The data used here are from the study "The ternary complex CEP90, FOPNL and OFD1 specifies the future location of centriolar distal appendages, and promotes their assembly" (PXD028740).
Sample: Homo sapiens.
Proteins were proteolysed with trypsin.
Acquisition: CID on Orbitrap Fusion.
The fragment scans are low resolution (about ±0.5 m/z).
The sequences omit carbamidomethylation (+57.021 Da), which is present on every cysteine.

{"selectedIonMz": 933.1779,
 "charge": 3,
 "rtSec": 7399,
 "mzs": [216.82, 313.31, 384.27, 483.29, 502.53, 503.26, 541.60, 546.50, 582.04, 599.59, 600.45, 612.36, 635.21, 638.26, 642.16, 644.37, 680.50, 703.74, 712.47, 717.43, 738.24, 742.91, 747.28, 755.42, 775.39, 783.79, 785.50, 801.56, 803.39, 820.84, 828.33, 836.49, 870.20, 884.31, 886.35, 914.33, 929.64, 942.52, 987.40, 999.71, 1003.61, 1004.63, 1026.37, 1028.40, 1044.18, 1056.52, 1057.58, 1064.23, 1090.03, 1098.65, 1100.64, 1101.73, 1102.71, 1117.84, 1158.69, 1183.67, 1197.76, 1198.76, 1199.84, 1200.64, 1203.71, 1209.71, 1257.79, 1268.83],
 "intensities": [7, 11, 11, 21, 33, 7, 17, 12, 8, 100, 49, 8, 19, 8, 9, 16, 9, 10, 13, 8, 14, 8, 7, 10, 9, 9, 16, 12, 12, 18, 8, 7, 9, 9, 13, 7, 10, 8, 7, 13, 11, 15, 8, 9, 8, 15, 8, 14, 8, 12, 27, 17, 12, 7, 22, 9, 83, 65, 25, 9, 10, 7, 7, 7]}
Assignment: AAAVAVVESMVTATEVAPPPPPVEVPIR
Estimated probability: 0.90
Modified residues: none; Formula: C126H209N31O38S; Theoretical neutral mass: 2796.5096 Da; Precursor error: +0.8 ppm; Share of listed intensity explained: 43%; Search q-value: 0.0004; Protein match: Chromodomain-helicase-DNA-binding protein 4 (CHD4, Q14839); Species: Homo sapiens; Observed mass: 2796.512 Da; Peptide ends: one end was not made by the enzyme; Residues whose order the peaks leave open: A1-V4, V7-E8, S9-M10, T12-V16, V23-R28
Peak labels:
| m/z | ion |
|---|---|
| 313.31 | b4 |
| 384.27 | b5 |
| 483.29 | b6 |
| 502.53 | y9^2+ |
| 599.59 | y11^2+ |
| 712.47 | y6 |
| 929.64 | b10 |
| 1003.61 | y9 |
| 1028.40 | b11 |
| 1044.18 | y20^2+ |
| 1100.64 | y10 |
| 1101.73 | y10 iso1 |
| 1197.76 | y11 |
| 1198.76 | y11 iso1 |
| 1268.83 | y12 |